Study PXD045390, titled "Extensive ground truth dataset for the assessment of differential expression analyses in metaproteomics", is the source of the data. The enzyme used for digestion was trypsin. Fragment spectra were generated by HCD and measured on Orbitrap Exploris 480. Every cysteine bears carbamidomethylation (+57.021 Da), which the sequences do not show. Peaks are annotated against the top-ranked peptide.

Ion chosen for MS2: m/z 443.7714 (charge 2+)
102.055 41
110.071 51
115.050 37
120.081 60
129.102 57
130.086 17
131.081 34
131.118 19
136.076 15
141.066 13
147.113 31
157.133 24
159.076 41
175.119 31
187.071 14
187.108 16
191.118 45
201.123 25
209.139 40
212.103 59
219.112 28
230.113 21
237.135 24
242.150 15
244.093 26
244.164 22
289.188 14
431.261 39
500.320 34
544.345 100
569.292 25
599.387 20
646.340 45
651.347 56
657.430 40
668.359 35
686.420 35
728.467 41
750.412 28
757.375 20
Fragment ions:
* 147.11 = y1 +K
* 289.19 = y3 +AA
* 431.26 = y5 +AA
* 544.35 = y6 +I
* 657.43 = y7 +I
* 728.47 = y8 +A
* 159.08 = b2 +AS
* 230.11 = b3 +A
* 129.10 = y1-H2O
* 130.09 = y1-NH3
* 201.12 = y2-NH3
* 141.07 = b2-H2O
* 212.10 = b3-H2O
* 131.08 = a2
What it could be: {"ASAIIAAAAK": "confident"}
Precursor error: -0.1 ppm | Bond coverage: 6 of 9 | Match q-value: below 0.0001 | Neutral mass: 885.528 Da | Order not fixed by the main ion series: A1-S2